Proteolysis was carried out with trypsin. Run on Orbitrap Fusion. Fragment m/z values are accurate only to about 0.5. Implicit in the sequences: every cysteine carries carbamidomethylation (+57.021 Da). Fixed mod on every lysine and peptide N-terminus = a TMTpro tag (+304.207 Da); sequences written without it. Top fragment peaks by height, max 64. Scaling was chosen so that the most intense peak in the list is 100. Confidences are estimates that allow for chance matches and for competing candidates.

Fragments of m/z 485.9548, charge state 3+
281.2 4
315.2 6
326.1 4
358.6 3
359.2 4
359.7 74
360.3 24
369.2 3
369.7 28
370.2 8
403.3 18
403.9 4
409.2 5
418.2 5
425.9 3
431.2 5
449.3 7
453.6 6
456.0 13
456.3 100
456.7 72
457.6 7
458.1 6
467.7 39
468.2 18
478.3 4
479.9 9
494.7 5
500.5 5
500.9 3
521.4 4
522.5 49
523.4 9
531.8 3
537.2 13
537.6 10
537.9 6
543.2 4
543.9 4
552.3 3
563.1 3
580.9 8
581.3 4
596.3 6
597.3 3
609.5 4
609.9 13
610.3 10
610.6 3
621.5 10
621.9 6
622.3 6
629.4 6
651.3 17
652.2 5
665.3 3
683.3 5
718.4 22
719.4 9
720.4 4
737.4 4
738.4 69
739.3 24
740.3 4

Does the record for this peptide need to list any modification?
No, there is none to report.

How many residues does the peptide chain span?
8 residues in total.

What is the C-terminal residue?
Alanine [A].

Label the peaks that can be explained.
y2 +KA (522.5), y3 +V (621.5), y4 +P (718.4), y4^2 (359.7), y5^2 +S (403.3), b2 +SC (552.3), b3 +V (651.3), b4 +S (738.4), b4^2 (369.7), b6^2 +PV (467.7), precursor-H2O^3 (479.9), y2 isotope (523.4), b3 isotope (652.2), y4 isotope (719.4), b4 isotope (739.3)

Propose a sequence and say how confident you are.
SCVSPVKA
Match probability: 0.99

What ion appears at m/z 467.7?
m/z 467.7: b6^2, the first 6 residues (SCVSPV), charge 2+.

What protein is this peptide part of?
WAP four-disulfide core domain protein 5 (SLPI, A0A5F7ZQ54), residues 125 to 132.

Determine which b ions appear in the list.
b2, b3, b4 and b6.

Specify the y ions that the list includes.
y2, y3, y4 and y5.